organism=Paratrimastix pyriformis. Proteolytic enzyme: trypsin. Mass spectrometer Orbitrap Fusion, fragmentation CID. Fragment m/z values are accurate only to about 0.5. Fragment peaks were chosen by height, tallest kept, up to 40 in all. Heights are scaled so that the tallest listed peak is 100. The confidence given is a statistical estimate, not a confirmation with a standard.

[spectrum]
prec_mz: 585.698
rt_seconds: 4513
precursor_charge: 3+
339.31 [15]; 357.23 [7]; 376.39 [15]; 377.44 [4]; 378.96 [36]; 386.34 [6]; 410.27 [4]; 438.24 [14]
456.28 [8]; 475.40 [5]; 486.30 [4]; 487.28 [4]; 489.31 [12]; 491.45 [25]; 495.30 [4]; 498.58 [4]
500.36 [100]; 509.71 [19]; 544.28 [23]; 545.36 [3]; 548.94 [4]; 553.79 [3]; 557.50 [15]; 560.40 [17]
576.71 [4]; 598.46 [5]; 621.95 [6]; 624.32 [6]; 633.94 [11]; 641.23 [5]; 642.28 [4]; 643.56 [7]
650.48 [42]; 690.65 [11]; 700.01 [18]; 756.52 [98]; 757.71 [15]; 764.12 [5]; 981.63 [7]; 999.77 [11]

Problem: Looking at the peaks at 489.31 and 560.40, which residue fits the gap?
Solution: The spacing comes out at 71.09. That corresponds to alanine (A), residue mass 71.04.

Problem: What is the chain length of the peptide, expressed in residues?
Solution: 12 residues in total.

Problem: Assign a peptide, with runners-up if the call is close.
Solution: EVQVGEK(+229.16)PVAIK(+229.16)
Match confidence: near certain, 99%

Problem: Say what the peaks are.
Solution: 376.39 -> y1; 489.31 -> y2; 560.40 -> y3; 756.52 -> y5; 378.96 -> y5++; 557.50 -> y6++; 621.95 -> y7++; 650.48 -> y8++; 700.01 -> y9++; 764.12 -> y10++; 509.71 -> y10+++; 357.23 -> b3; 456.28 -> b4; 500.36 -> b7++; 598.46 -> b9++; 633.94 -> b10++; 690.65 -> b11++; 438.24 -> b4-H2O; 495.30 -> b5-H2O; 624.32 -> b6-H2O; 981.63 -> b7-H2O; 491.45 -> b7-H2O++; 377.44 -> y1 M+1; 757.71 -> y5 M+1

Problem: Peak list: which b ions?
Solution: b3, b4, b7, b9, b10 and b11.

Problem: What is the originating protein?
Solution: 40S ribosomal protein S15-3 (PAPYR_5395, A0ABQ8UHZ8), residues 84 to 95.

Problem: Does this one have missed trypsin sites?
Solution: Zero missed sites.

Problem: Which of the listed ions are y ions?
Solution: y1, y2, y3, y5, y6, y7, y8, y9 and y10.